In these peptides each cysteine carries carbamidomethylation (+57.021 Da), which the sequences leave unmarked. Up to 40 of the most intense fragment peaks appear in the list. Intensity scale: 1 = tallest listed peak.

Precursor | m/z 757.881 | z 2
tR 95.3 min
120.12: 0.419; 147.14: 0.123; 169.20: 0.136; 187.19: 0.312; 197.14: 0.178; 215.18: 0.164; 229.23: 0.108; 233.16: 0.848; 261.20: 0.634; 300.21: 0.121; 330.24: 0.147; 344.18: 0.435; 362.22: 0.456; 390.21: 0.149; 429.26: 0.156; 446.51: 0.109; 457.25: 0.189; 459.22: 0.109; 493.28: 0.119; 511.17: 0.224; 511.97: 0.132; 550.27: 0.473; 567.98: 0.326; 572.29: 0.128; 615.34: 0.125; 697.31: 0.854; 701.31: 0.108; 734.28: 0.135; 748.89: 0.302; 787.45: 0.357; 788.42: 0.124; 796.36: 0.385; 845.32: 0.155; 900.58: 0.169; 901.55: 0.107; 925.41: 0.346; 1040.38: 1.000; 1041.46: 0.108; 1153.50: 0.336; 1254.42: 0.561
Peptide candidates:
- LFTIDEVFGGW[Dioxidation]AK	80%
Observed mass: 1513.747 Da
Fragment ions:
- 1040.38: y9
- 697.31: y6
- 233.16: a2
- 261.20: b2
- 1254.42: y11
- 550.27: y5
- 362.22: b3
- 344.18: b3-18
- 120.12: imm(F)
- 796.36: y7
- 925.41: y8
- 1153.50: y10
- 748.89: p-18^2
- 457.25: b4-18
- 572.29: b5-18
- 147.14: y1
- 493.28: y4
- 1041.46: y9 iso1
- 701.31: b6-18 or y12^2

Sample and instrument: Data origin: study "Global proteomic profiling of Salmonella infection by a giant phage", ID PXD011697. The sample originates from Salmonella phage SPN3US. Sample details: material: cells; medium: M9CA medium with glucose. Proteolysis was carried out with trypsin. Analysis was carried out on Orbitrap Fusion Lumos. Expect fragment mass errors of up to 0.5 m/z.